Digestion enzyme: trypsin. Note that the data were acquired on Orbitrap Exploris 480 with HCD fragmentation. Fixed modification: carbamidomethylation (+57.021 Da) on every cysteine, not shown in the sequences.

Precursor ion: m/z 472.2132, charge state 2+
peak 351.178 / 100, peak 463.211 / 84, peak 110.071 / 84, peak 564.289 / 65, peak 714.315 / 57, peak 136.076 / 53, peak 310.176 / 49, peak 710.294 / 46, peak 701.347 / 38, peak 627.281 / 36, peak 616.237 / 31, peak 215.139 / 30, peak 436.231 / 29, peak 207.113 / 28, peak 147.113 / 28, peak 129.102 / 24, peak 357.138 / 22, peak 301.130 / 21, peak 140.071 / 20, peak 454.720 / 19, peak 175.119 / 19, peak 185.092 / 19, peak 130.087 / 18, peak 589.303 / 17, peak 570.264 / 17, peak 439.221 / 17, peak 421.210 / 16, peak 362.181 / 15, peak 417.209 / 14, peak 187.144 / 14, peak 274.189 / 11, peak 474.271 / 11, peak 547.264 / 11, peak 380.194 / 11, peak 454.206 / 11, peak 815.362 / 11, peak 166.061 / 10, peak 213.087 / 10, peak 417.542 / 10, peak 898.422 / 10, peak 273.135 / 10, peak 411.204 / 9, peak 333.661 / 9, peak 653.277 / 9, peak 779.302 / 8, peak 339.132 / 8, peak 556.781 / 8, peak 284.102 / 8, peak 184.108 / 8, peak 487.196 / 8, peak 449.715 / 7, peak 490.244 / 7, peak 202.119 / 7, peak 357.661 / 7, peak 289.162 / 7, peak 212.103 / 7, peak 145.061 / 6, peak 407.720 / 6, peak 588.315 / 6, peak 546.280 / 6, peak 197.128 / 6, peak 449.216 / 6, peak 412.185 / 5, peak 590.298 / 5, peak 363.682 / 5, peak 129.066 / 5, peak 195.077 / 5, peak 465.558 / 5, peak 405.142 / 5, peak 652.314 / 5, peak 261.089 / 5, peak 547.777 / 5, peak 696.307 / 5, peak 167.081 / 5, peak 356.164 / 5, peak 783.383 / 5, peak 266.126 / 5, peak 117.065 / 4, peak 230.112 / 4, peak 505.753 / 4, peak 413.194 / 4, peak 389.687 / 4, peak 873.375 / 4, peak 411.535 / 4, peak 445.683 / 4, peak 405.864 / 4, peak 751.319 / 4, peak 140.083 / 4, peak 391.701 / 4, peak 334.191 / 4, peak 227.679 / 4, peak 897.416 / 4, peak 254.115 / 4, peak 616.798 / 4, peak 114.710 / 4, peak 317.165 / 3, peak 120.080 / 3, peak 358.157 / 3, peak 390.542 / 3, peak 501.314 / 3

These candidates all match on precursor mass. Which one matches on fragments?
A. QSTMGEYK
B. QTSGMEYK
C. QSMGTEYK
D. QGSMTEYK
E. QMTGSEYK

The answer is B.

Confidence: confident, 99%
Peak identities: 129.102 y1-H2O | 130.087 y1-NH3 | 136.076 imm Y | 147.113 y1 | 202.119 a2 | 212.103 b2-H2O | 213.087 b2-NH3 | 230.112 b2 | 310.176 y2 | 357.138 b4-NH3 | 357.661 y6++ | 405.142 SGME internal | 421.210 y3-H2O | 439.221 y3 | 463.211 precursor-H2O++ | 487.196 b5-H2O | 570.264 y4 | 616.237 b6-H2O | 627.281 y5 | 696.307 y6-H2O | 714.315 y6 | 779.302 b7-H2O | 815.362 y7